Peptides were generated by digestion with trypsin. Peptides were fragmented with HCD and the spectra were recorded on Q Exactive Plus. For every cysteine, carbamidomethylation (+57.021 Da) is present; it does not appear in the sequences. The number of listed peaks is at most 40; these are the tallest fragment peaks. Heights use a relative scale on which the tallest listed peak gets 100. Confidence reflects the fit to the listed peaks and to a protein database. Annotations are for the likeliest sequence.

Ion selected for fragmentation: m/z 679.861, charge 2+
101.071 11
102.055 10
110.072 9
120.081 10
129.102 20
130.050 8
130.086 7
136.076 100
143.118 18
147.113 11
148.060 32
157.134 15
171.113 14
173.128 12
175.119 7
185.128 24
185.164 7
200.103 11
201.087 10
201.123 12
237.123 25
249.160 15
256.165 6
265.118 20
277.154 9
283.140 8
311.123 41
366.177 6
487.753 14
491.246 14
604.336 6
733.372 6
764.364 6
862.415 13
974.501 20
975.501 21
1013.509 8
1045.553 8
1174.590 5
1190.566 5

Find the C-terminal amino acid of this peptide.
That is lysine (K).

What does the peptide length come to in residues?
Length: 12 residues.

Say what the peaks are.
[(147.113, "y1 +K"), (491.246, "y4 +TQD"), (604.336, "y5 +I"), (733.372, "y6 +E"), (862.415, "y7 +E"), (975.501, "y8 +L"), (1174.590, "y10 +AQ"), (185.128, "b2 +LA"), (256.165, "b3 +A"), (129.102, "y1-H2O"), (130.086, "y1-NH3"), (157.134, "a2"), (101.071, "imm Q"), (102.055, "imm E")]

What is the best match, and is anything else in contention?
LAAQLEEITQDK (confidence 99%)

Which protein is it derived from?
Uncharacterized protein (GL50803_0033513, A8BK67, Giardia intestinalis), residues 76 to 87.

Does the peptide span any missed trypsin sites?
Count: 0.